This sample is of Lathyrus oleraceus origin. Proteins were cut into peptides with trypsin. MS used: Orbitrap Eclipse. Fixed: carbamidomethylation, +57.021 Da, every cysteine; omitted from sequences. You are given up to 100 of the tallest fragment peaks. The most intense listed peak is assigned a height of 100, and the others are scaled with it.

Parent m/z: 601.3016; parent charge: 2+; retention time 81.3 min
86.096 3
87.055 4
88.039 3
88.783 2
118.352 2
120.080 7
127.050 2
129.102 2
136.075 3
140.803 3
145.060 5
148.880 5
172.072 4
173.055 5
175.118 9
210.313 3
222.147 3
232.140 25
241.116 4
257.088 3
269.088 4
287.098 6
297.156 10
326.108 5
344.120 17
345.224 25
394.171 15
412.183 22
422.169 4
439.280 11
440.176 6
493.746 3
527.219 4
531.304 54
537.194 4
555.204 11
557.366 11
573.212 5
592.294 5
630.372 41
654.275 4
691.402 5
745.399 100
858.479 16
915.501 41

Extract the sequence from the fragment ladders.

With a charge of 2+, the precursor at m/z 601.3016 amounts to 1200.589 Da as a neutral molecule.

The y ladder begins at 19.018 (water plus a proton) and is read from the C-terminus:
y1 175.118: +156.100 = R
y2 232.140: +57.022 = G
y3 345.224: +113.084 = L/I
y4 531.304: +186.080 = W
y5 630.372: +99.068 = V
y6 745.399: +115.027 = D
y7 858.479: +113.080 = L/I
y8 915.501: +57.022 = G
Spacing between the final y ion and MH+: 286.09 = a gap, not read here

b series, read from the N-terminus, beginning at a proton (1.007):
b2 173.055: +172.048 = maybe D + G; order not shown
b3 287.098: +114.043 = N
b4 344.120: +57.022 = G

That gives <gap 172.048>NGLDVWLGR; these steps do not settle the rest. Mass does not tell L from I, so L stands for either.

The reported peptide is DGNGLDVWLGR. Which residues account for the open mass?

DG weighs 172.048, for the gap of 172.048.
Peptide mass: 1200.589 Da (calculated).

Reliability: 99%
Peak identities: 175.118: y1, 232.140: y2, 345.224: y3, 531.304: y4, 630.372: y5, 745.399: y6, 858.479: y7, 915.501: y8, 173.055: b2, 287.098: b3, 344.120: b4, 269.088: b3-H2O, 326.108: b4-H2O, 440.176: b5-NH3, 555.204: b6-NH3, 654.275: b7-NH3, 88.039: a1, 145.060: a2, 592.294: prec-H2O++, 172.072: internal-GN, 86.096: imm. L/I, 87.055: imm. N